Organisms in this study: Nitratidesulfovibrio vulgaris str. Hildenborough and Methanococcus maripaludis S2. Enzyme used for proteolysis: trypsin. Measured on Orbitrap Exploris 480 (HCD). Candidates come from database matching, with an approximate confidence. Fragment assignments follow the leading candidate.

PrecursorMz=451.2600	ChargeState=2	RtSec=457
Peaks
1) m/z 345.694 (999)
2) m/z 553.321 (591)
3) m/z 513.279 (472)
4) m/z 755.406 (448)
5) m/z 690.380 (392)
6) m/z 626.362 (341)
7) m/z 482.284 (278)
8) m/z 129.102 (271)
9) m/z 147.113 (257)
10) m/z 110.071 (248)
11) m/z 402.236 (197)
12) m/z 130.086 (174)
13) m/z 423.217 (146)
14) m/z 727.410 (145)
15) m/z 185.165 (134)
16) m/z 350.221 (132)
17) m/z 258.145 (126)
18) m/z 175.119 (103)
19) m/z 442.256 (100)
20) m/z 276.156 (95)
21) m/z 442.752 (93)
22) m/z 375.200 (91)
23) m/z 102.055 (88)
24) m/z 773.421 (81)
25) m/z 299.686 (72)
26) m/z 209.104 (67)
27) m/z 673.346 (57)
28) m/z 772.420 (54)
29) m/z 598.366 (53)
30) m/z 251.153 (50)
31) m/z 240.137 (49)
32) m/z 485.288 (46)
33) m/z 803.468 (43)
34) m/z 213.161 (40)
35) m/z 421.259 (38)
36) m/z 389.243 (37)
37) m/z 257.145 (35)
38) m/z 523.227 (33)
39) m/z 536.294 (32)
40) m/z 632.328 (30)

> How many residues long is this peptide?
Residue count: 7.

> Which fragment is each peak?
102.06 [immonium E] | 129.10 [y1-18] | 130.09 [y1-17] | 147.11 [y1] | 257.15 [b4(2+)] | 258.15 [y2-18] | 276.16 [y2] | 389.24 [y3] | 442.26 [prec-18(2+)] | 442.75 [prec-17(2+)] | 485.29 [a4] | 513.28 [b4] | 598.37 [a5] | 626.36 [b5] | 632.33 [y5] | 727.41 [a6] | 755.41 [b6]

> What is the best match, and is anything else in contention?
1. IRNEIEK, probability 0.95

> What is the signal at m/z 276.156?
The identity of the m/z 276.156 peak is y2: the last 2 residues (EK), charge 1+.

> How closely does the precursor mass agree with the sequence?
The calculated m/z is 451.2587, so the error is +2.8 ppm.

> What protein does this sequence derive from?
Glutamyl-tRNA(Gln) amidotransferase subunit A (gatA, Q6LX43, Methanococcus maripaludis), residues 246 to 252.